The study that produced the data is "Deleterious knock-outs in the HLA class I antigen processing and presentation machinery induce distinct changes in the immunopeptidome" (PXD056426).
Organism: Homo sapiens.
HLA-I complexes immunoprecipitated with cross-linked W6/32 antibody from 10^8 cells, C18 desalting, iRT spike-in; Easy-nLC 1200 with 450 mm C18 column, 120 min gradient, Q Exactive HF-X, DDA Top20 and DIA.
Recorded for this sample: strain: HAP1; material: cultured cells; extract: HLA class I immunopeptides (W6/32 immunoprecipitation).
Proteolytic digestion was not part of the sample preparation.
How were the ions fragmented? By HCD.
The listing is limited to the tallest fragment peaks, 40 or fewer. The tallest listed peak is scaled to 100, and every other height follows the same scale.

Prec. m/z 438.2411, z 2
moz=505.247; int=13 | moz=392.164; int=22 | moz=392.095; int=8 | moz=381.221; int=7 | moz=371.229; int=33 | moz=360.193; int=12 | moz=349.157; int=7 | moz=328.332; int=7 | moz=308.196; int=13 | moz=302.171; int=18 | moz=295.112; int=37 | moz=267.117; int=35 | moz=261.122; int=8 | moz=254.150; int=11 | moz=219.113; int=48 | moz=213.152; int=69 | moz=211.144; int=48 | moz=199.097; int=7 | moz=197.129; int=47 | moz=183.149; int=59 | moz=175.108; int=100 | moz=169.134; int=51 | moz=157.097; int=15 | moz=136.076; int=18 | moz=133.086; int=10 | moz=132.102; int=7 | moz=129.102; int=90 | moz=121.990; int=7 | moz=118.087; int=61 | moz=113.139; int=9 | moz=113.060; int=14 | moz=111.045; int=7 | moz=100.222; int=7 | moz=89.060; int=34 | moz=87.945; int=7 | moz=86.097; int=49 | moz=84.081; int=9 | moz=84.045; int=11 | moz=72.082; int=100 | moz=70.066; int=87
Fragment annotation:
118.087 y1 +V
175.108 y2 +G
371.229 y4 +PV
295.112 b2 +YM
392.164 b3 +P
505.247 b4 +I
157.097 y2-H2O
267.117 a2
169.134 internal PV-CO
183.149 internal PI-CO
197.129 internal PV
211.144 internal PI
254.150 internal PVG
308.196 internal PIP
70.066 P immonium
72.082 V immonium
86.097 L/I immonium
136.076 Y immonium
Putative peptide: YMPIPVGV
P(correct): 0.98
Molecular formula: C42H66N8O10S | Monoisotopic mass: 874.4623 Da | Precursor mass error: +6.1 ppm | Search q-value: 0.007 | Source protein: 3-hydroxy-3-methylglutaryl-coenzyme A reductase (HMGCR, P04035) | Residues: 533-540 | Protein's organism: Homo sapiens | Precursor neutral mass: 874.468 Da | Residues the ladder does not order: Y1-M2, P5-V6